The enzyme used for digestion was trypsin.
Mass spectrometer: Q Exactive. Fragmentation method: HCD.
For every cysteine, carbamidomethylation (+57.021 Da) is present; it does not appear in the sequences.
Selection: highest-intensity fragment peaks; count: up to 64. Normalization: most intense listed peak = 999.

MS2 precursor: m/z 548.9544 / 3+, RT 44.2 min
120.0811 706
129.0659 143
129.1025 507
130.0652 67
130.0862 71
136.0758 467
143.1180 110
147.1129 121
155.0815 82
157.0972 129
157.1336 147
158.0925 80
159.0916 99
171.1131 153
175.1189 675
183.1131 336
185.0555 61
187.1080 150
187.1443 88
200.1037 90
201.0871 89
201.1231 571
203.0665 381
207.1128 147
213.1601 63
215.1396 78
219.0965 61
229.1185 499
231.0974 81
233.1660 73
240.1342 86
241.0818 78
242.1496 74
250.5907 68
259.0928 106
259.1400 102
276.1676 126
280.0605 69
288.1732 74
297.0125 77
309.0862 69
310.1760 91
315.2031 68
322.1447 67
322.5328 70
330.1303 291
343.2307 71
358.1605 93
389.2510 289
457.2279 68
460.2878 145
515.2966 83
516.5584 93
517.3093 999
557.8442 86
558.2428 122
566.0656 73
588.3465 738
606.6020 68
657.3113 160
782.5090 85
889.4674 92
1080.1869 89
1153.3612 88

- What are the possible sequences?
  1. EVVEEAVSDVAGALTR 0.99

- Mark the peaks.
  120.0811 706 n/a
129.0659 143 internal-AG
129.1025 507 n/a
130.0652 67 n/a
130.0862 71 n/a
136.0758 467 n/a
143.1180 110 internal-AV-CO
147.1129 121 n/a
155.0815 82 n/a
157.0972 129 n/a
157.1336 147 n/a
158.0925 80 y1-NH3
159.0916 99 n/a
171.1131 153 internal-AV
175.1189 675 y1
183.1131 336 n/a
185.0555 61 internal-SD-H2O
187.1080 150 internal-VS
187.1443 88 internal-LT-CO
200.1037 90 internal-AGA
201.0871 89 internal-EA
201.1231 571 a2
203.0665 381 internal-SD
207.1128 147 n/a
213.1601 63 n/a
215.1396 78 internal-LT
219.0965 61 n/a
229.1185 499 b2
231.0974 81 internal-EE-CO
233.1660 73 n/a
240.1342 86 n/a
241.0818 78 internal-EE-H2O
242.1496 74 internal-GAL
250.5907 68 n/a
259.0928 106 internal-EE
259.1400 102 y2-NH3
276.1676 126 y2
280.0605 69 n/a
288.1732 74 n/a
297.0125 77 n/a
309.0862 69 n/a
310.1760 91 b3-H2O
315.2031 68 n/a
322.1447 67 n/a
322.5328 70 n/a
330.1303 291 internal-EEA
343.2307 71 n/a
358.1605 93 internal-VEE
389.2510 289 y3
457.2279 68 b4
460.2878 145 y4
515.2966 83 n/a
516.5584 93 n/a
517.3093 999 y5
557.8442 86 n/a
558.2428 122 n/a
566.0656 73 n/a
588.3465 738 y6
606.6020 68 n/a
657.3113 160 b6
782.5090 85 n/a
889.4674 92 y9
1080.1869 89 n/a
1153.3612 88 n/a

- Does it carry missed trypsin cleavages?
  Zero.